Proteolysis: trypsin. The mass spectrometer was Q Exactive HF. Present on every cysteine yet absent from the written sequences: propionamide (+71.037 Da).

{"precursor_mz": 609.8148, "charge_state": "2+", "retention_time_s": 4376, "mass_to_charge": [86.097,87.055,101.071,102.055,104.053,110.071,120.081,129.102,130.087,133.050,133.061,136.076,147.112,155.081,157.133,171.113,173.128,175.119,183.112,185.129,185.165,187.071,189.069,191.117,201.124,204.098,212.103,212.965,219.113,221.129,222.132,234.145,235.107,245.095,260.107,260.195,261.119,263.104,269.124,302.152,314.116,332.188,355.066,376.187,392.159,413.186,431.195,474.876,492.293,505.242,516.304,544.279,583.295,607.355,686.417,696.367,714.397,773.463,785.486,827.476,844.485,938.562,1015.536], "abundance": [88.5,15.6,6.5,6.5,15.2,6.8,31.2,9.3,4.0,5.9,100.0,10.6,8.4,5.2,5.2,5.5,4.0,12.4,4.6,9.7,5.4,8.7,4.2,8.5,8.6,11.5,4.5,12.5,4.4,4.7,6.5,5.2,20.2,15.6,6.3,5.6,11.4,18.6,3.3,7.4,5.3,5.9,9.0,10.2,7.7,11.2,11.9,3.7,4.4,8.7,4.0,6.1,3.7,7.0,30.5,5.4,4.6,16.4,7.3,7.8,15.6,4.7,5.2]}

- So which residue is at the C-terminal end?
  N, that is, asparagine.

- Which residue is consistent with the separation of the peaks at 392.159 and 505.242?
  Gap of 113.083 observed, consistent with residue mass 113.084 for leucine or isoleucine (L/I).

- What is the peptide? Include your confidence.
  LGIPM[Oxidation]SVLMGAN
ID confidence: 95%
Other contenders: nothing close

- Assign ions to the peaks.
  {"133.061": "y1", "204.098": "y2", "261.119": "y3", "392.159": "y4", "505.242": "y5", "171.113": "b2", "714.397": "b7", "827.476": "b8", "1015.536": "b10", "187.071": "y2-NH3", "696.367": "b7-H2O", "260.107": "internal MGA", "302.152": "internal LMG", "431.195": "internal PM[Oxidation]SV", "544.279": "internal PM[Oxidation]SVL", "86.097": "imm L/I", "87.055": "imm N", "104.053": "imm M"}